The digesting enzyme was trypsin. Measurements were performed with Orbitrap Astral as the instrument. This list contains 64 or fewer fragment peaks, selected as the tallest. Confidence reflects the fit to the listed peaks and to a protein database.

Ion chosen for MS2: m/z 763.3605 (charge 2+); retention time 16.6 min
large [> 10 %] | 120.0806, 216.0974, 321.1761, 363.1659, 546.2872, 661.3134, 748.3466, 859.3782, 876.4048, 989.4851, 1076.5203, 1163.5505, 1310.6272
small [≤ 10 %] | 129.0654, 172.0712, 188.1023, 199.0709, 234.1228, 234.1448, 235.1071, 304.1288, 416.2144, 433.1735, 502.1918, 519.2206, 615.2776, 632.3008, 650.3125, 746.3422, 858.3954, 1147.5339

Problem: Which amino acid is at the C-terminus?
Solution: K, lysine.

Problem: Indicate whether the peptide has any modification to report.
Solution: Modifications to report: none.

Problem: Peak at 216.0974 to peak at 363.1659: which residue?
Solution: The gap is 147.0685, which matches phenylalanine (F), residue mass 147.0684.

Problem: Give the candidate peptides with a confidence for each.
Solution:
* TNFSSLQSDPQSSK (confident)

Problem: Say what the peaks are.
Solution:
- 234.1448: y2
- 321.1761: y3
- 546.2872: y5
- 661.3134: y6
- 748.3466: y7
- 876.4048: y8
- 989.4851: y9
- 1076.5203: y10
- 1163.5505: y11
- 1310.6272: y12
- 216.0974: b2
- 363.1659: b3
- 650.3125: b6
- 858.3954: y8-H2O
- 859.3782: y8-NH3
- 199.0709: b2-NH3
- 433.1735: b4-NH3
- 519.2206: b5-H2O
- 632.3008: b6-H2O
- 188.1023: a2
- 235.1071: int FS
- 416.2144: int SSLQ
- 120.0806: imm. F

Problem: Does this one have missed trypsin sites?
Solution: No missed sites.

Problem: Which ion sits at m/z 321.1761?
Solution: The peak at m/z 321.1761 belongs to y3, i.e. the last 3 residues (SSK), charge 1+.

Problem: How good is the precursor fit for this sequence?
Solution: Using the theoretical m/z of 763.3601, one obtains an error of +0.5 ppm.